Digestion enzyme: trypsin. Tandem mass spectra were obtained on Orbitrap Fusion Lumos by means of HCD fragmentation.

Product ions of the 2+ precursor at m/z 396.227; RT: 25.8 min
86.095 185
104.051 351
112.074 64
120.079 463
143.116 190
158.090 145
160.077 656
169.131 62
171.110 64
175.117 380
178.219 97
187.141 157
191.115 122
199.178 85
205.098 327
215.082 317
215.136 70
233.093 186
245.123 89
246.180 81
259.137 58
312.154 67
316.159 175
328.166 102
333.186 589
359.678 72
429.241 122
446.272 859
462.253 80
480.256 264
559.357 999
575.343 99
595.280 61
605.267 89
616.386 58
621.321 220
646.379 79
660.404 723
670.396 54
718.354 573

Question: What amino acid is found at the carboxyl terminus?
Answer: Residue: arginine (R).

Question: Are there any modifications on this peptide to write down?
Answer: No, nothing to report.

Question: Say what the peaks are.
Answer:
y5 559.357
y4 446.272
y6 660.404
y3 333.186
y1 175.117
Imm-M 104.051
a2 205.098
b2-H2O 215.082
LG-CO internal 143.116
b2 233.093
Imm-L/I 86.095
y3-NH3 316.159
TL-CO internal 187.141
y1-NH3 158.090
y4-NH3 429.241
b3-H2O 328.166
TL internal 215.136
LG internal 171.110
y2-NH3 259.137

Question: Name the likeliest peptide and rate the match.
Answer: MTLLGTR
Match confidence: secure, 99%